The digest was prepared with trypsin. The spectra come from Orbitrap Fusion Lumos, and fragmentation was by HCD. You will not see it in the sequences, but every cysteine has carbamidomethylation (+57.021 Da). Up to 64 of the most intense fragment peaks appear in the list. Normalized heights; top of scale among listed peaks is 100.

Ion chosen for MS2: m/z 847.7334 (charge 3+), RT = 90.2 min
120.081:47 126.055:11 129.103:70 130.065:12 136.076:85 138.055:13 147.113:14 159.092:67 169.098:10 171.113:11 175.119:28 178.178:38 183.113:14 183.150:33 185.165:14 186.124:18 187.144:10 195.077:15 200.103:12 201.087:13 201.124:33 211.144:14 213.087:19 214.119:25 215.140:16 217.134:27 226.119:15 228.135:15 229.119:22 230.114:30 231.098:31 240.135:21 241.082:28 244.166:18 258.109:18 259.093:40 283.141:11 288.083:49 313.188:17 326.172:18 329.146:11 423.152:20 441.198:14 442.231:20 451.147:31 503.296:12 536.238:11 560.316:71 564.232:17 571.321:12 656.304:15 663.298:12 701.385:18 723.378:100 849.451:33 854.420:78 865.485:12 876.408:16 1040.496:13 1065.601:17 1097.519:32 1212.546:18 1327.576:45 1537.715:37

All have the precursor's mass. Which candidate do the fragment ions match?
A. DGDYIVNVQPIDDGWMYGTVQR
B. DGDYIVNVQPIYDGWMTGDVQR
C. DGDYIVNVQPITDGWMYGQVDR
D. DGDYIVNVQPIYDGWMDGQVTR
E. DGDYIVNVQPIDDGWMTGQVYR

It is A, DGDYIVNVQPIDDGWMYGTVQR.

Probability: 99%
Fragment annotation:
y6 723.38
Y immonium 136.08
y7 854.42
y5 560.32
W immonium 159.09
b3 288.08
y11 1327.58
y13 1537.72
TV internal 201.12
PI-CO internal 183.15
y9 1097.52
b4 451.15
y1 175.12
VN internal 214.12
ID internal 229.12
a4 423.15
PID internal 326.17
VN-CO internal 186.12
y10 1212.55
b5 564.23
VNV internal 313.19
b8 876.41
QP internal 226.12
VQ internal 228.14
PIDD internal 441.20
TV-H2O internal 183.11
PI internal 211.14
y8 1040.50
y4 503.30
b6 663.30
a5 536.24